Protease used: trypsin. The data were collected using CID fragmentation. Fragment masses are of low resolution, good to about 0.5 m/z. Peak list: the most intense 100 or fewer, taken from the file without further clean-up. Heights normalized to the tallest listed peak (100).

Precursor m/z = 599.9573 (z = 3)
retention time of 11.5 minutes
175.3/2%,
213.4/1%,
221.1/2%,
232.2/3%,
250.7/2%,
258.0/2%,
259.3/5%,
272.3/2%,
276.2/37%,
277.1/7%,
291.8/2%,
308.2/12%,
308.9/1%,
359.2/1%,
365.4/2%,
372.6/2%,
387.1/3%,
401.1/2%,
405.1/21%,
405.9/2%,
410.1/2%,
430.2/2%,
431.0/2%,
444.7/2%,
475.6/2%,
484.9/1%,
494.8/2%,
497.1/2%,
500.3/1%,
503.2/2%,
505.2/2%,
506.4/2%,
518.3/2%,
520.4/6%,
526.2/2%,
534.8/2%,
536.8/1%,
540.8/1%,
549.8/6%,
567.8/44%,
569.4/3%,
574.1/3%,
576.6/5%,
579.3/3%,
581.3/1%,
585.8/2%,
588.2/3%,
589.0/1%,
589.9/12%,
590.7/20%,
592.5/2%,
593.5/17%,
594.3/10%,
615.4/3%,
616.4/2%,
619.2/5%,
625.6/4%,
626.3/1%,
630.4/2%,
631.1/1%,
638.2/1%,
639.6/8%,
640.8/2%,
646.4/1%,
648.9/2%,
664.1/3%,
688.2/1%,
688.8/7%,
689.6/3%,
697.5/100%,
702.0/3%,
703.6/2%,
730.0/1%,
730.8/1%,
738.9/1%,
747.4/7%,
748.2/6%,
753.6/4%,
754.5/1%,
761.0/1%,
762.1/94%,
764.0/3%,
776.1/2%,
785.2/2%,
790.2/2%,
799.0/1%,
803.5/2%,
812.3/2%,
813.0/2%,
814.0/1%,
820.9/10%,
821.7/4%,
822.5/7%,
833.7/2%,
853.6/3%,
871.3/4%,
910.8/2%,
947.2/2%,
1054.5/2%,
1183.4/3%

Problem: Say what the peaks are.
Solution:
ion	m/z
y2 +TR	276.2
y3 +E	405.1
y4 +D	520.4
y5 +V	619.2
y6 +Q	747.4
y9 +GSY	1054.5
y10 +E	1183.4
b2++ +(tmt)-NR	250.7
b3 +D	615.4
b3++	308.2
b6++ +EGS	444.7
b8++ +YQ	590.7
b9++ +V	639.6
b10++ +D	697.5
b11++ +E	762.1
y3-H2O	387.1
y4-NH3	503.2
y3 13C	405.9
b3 13C	616.4

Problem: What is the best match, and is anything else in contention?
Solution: (tmt)-NRDEGSYQVDETR (confidence 99%)